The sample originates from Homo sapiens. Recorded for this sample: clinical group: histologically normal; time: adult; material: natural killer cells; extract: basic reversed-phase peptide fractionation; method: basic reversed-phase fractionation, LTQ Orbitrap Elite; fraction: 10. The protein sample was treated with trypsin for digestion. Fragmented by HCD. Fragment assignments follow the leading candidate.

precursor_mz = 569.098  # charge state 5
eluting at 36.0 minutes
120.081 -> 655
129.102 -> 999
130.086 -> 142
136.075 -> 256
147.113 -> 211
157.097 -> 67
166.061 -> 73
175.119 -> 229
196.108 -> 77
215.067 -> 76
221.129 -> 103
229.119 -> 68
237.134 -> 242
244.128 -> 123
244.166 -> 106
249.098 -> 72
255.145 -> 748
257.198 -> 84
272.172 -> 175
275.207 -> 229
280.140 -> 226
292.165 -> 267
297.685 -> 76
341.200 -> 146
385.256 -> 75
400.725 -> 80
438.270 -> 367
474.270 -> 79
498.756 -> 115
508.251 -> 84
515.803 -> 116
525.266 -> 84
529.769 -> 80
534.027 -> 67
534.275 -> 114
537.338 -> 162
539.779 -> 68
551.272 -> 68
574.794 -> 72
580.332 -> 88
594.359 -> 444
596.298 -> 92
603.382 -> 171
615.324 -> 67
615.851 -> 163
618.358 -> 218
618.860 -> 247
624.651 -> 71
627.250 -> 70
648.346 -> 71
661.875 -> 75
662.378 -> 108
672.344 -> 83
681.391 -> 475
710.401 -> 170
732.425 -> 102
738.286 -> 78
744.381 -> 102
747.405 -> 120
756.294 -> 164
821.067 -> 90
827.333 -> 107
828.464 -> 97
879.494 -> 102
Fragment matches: 120.081 -> imm F; 129.102 -> y1-H2O; 130.086 -> y1-NH3; 136.075 -> imm Y; 147.113 -> y1; 244.128 -> internal-SGV; 257.198 -> y2-H2O; 275.207 -> y2; 280.140 -> b2; 297.685 -> y5^2; 341.200 -> y6^2; 438.270 -> y3; 508.251 -> b4; 537.338 -> y4; 594.359 -> y5; 596.298 -> b10^2; 681.391 -> y6; 828.464 -> y7
Candidate sequences:
1. (+43.01)-VHLDKAQQNNVEHKVETFSGVYKK [90%]
Monoisotopic mass: 2840.4569 Da; Protein's organism: Homo sapiens; Stretches of unproven order: V1-H2, L3-D4, K5-N10, V11-T17